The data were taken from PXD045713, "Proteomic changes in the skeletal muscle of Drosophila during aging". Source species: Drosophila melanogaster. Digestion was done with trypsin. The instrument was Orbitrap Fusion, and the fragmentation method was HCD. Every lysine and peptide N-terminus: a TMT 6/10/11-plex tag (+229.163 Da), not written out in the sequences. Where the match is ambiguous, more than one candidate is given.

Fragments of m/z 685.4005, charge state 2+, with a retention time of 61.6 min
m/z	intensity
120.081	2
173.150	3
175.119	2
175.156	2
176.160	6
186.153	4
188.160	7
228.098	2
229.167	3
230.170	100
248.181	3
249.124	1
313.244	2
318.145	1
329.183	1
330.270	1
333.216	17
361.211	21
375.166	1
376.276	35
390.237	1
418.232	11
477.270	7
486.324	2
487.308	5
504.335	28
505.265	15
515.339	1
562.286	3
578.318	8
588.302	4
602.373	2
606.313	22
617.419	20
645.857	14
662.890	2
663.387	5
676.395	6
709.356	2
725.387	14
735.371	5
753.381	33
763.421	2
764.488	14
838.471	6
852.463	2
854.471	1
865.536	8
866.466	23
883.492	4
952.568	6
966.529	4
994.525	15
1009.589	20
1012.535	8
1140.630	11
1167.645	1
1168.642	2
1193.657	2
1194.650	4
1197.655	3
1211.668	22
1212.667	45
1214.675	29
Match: MGSTFLQK
Conf.: 99%
Elemental formula: C56[13C]8H106N12[15N]2O16S
Monoisotopic mass: 1368.7841 Da
Mass error: +1.7 ppm
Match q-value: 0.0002
Precursor neutral mass: 1368.786 Da
Residues whose order the peaks leave open: none
Fragment matches:
- y1, 376.28
- y2, 504.34
- y3, 617.42
- y4, 764.49
- y5, 865.54
- y6, 952.57
- y7, 1009.59
- b1, 361.21
- b2, 418.23
- b3, 505.27
- b4, 606.31
- b5, 753.38
- b6, 866.47
- b7, 994.53
- y2-H2O, 486.32
- y2-NH3, 487.31
- b4-H2O, 588.30
- b5-H2O, 735.37
- a1, 333.22
- a2, 390.24
- a3, 477.27
- a4, 578.32
- a5, 725.39
- a6, 838.47
- a7, 966.53
- p-H2O++, 676.40
- int TF, 249.12
- imm(F), 120.08
- intact tag, 230.17